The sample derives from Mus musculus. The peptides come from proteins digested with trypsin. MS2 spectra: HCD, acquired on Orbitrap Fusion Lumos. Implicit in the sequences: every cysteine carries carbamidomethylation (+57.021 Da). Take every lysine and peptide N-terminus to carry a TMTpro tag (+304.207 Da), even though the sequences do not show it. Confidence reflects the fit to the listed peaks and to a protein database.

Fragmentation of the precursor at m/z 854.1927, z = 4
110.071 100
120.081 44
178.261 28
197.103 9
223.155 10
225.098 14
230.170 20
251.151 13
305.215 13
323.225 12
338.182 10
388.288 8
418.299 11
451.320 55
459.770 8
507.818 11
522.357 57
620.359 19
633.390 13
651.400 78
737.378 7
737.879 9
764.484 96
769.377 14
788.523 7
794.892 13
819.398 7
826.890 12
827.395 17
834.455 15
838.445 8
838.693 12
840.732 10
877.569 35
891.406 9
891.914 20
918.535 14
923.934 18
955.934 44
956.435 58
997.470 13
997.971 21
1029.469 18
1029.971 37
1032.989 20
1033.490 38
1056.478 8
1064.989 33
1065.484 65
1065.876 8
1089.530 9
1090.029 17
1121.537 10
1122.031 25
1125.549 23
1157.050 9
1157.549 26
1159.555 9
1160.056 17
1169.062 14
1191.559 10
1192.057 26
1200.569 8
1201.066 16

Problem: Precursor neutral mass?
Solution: 3412.742 Da, which is the difference m/z − 1.00728 multiplied by 4.

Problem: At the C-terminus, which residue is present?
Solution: K, that is, lysine.

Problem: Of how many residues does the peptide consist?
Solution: The peptide has 25 residues.

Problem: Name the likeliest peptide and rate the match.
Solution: LSDVDRDGM[+15.9949]LDDEEFALASHLIEAK
How sure: 0.99
Alternatives: none in contention

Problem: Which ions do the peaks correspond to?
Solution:
- 110.07: immonium H
- 120.08: immonium F
- 197.10: internal SH-CO
- 223.16: internal HL-CO
- 225.10: internal SH
- 251.15: internal HL
- 305.22: tag ion
- 338.18: internal SHL
- 418.30: b1
- 451.32: y1
- 507.82: y6++
- 522.36: y2
- 620.36: b3
- 633.39: y3-H2O
- 651.40: y3
- 764.48: y4
- 769.38: b11++
- 826.89: b12++
- 827.40: b12++ isotope
- 834.46: b5
- 877.57: y5
- 891.41: b13++
- 955.93: b14++
- 956.44: b14++ isotope
- 1029.47: b15++
- 1029.97: b15++ isotope
- 1056.48: b16-NH3++
- 1064.99: b16++
- 1065.48: b16++ isotope
- 1121.54: b17++
- 1122.03: b17++ isotope
- 1157.05: b18++
- 1157.55: b18++ isotope
- 1191.56: b19-H2O++
- 1192.06: b19-NH3++
- 1200.57: b19++
- 1201.07: b19++ isotope

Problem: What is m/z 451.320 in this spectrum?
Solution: m/z 451.320 is labelled y1, which refers to the last residue (K), charge 1+.

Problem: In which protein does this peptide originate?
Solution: EH domain-containing protein 2 (Ehd2, Q8BH64), residues 492 to 516.